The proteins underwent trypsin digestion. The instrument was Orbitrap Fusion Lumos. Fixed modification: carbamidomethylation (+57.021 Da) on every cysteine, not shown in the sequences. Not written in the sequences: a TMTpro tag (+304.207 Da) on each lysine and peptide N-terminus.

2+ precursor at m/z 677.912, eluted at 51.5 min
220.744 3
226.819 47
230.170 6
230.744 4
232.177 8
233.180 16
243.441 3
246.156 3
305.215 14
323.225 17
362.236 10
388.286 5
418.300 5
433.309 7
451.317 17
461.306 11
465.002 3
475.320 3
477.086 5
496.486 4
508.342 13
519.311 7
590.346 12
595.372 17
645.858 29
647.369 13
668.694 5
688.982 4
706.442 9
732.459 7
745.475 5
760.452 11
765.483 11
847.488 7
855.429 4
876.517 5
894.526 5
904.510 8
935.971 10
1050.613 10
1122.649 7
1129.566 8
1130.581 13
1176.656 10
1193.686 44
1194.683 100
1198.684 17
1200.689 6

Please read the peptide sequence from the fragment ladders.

Precursor: m/z 677.912; charge: 2+; neutral mass: 1353.809 Da.

The y series is read from the C-terminus and starts from water plus a proton (19.018):
y1 451.317: +432.299 = K(+304.21)
y2 508.342: +57.025 = G
y3 595.372: +87.030 = S
y5 765.483: +170.111 = a gap that may be A + V, or G + L/I (this step gives no order)
y6 894.526: +129.043 = E
Last y -> MH+ (whole peptide): 460.29 = a gap that may be R, or G + V, after taking off the terminal +304.21 (this step gives no order)

b series (read from the N-terminus; start 1.007, a proton):
b1 362.236: +361.229 = G with the terminal +304.21
b2 461.306: +99.070 = V
b3 590.346: +129.040 = E
b4 647.369: +57.023 = G
b5 760.452: +113.083 = L/I
b6 847.488: +87.036 = S
b7 904.510: +57.022 = G
Going from the last b ion to the whole peptide (MH+ minus water): 432.30 = K(+304.21)

This spectrum was matched to GVEGLSGK, which has a computed mass of 1353.811 Da. The mass differences alone cannot distinguish L from I.

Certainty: secure, 99%
Fragment matches: intact tag (305.22) | b1 (362.24) | a2 (433.31) | y1 (451.32) | b2 (461.31) | y2 (508.34) | b3 (590.35) | y3 (595.37) | b4 (647.37) | a5 (732.46) | b5 (760.45) | y5 (765.48) | b6 (847.49) | y6-H2O (876.52) | y6 (894.53) | b7 (904.51)